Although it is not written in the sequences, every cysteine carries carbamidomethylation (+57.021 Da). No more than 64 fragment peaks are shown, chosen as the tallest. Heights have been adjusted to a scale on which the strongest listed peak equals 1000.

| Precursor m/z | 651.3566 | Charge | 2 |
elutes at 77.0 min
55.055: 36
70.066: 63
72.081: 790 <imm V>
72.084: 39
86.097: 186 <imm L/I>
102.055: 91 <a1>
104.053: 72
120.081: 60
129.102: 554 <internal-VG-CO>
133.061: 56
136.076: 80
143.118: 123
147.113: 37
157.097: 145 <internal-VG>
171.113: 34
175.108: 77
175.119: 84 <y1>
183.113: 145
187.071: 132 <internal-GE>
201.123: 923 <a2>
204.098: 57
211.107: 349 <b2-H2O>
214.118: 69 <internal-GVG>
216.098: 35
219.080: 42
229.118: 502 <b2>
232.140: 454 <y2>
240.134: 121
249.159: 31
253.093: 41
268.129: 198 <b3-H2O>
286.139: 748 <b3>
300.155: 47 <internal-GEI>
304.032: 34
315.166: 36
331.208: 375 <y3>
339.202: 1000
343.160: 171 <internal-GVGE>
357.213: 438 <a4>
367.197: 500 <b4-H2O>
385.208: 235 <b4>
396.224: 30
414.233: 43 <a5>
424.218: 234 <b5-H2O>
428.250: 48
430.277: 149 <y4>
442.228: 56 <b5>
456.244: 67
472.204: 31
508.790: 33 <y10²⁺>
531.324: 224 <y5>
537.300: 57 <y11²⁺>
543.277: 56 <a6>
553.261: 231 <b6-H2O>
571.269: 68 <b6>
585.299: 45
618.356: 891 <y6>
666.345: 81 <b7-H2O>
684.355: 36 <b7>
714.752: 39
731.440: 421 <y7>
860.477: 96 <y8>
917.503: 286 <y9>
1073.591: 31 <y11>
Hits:
1) EVGVGEISTVVGR: 0.99
PTMs: none | Elemental formula: C55H96N16O20 | Matched intensity: 80% | Cleavages seen: 11 of 12 | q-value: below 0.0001 | Source protein: 2,3-bisphosphoglycerate-independent phosphoglycerate mutase (CNAG_06900, J9VL33) | Residues: 194-206

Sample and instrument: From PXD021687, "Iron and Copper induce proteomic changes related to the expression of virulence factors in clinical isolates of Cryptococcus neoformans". The sample was prepared from Cryptococcus neoformans VNI. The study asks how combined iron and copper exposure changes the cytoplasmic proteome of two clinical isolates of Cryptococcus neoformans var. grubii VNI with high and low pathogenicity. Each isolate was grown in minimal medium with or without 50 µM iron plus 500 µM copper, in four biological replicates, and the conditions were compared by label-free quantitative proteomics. The sample: strain: clinical isolate 2807 (VNI); material: cytoplasmic protein extract of yeast cells; medium: minimal medium. The protease here was trypsin. Instrument used: Q Exactive HF.